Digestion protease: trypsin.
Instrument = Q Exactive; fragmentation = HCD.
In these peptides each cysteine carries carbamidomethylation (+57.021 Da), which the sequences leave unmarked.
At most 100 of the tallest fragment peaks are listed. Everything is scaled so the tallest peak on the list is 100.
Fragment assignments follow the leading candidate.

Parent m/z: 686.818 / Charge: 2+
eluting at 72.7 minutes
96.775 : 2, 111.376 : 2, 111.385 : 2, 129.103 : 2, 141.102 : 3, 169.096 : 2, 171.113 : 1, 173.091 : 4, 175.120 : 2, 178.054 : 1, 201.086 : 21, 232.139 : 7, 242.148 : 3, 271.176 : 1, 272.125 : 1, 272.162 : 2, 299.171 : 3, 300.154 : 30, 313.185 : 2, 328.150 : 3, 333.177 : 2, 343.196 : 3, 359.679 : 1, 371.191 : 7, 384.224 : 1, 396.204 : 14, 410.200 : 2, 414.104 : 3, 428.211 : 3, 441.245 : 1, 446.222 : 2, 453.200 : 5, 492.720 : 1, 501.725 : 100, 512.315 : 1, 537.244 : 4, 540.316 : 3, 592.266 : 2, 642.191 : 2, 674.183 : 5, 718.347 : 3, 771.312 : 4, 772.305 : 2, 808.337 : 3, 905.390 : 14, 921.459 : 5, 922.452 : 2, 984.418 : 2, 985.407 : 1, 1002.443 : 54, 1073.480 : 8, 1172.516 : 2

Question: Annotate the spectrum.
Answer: internal AP-CO 141.102 | internal AP 169.096 | internal VA 171.113 | a2+ 173.091 | y1+ 175.120 | b2+ 201.086 | y2+ 232.139 | a3+ 272.162 | b3+ 300.154 | a4+ 343.196 | b4+ 371.191 | y9++ 453.200 | y10-H2O++ 492.720 | y10++ 501.725 | y11++ 537.244 | y6+ 592.266 | y8+ 808.337 | y9+ 905.390 | y10+ 1002.443 | y11+ 1073.480

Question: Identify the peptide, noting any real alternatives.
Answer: AEVAPPSETSGN(+0.98)GR (0.95)

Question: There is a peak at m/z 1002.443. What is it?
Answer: Peak m/z 1002.443 -> y10+: the last 10 residues (PPSETSGNGR), charge 1+.

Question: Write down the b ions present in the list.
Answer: b2, b3 and b4.

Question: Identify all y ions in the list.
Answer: y1, y2, y6, y8, y9, y10 and y11.

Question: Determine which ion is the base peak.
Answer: The signal at m/z 501.725 corresponds to y10++, namely the last 10 residues (PPSETSGNGR), charge 2+.